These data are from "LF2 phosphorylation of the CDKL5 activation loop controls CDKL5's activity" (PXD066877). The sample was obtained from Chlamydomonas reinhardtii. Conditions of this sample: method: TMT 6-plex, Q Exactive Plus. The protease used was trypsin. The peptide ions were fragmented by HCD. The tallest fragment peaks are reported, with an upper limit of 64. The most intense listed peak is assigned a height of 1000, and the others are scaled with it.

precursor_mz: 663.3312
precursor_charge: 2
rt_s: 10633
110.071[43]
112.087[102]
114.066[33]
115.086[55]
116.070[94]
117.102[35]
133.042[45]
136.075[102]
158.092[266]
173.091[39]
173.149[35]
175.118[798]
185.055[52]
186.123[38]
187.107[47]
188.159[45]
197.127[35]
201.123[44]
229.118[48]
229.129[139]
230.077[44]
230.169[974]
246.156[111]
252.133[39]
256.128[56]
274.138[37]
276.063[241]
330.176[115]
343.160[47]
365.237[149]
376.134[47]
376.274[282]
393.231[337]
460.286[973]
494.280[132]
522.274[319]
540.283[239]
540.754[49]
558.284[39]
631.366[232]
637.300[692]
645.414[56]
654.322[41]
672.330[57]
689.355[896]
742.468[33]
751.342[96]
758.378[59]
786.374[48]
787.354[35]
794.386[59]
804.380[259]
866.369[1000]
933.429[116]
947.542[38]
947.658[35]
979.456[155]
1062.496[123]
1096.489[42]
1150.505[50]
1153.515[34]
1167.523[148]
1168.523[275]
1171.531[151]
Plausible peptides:
- (tmt)-YEDNDLTAR 99%
Formula: C53[13C]4H89N14[15N]O21; Calculated monoisotopic mass: 1324.6462 Da; Mass error: +1.2 ppm; Matched intensity: 75%; Bond coverage: 8 of 8; Protein match: MIR domain-containing protein (CHLRE_16g665450v5, A0A2K3CTW4); Residues: 1305-1313; Taxon: Chlamydomonas reinhardtii; Observed mass: 1324.648 Da; Order not fixed by the main ion series: none
Ions assigned:
866.369	b5
230.169	tag ion
460.286	y4
689.355	y6
175.118	y1
637.300	b3
393.231	b1
522.274	b2
158.092	y1-NH3
804.380	y7
979.456	b6
365.237	a1
229.129	y2-NH3
494.280	a2
1062.496	b7-H2O
933.429	y8
330.176	y3-NH3
246.156	y2
112.087	imm(R-NH3)
136.075	imm(Y)
751.342	b4
672.330	y6-NH3
229.118	int DL
786.374	y7-H2O
343.160	int NDL
201.123	int DL-CO
230.077	int DN
654.322	precursor-H2O 2+
173.091	int TA
558.284	y5-NH3
787.354	y7-NH3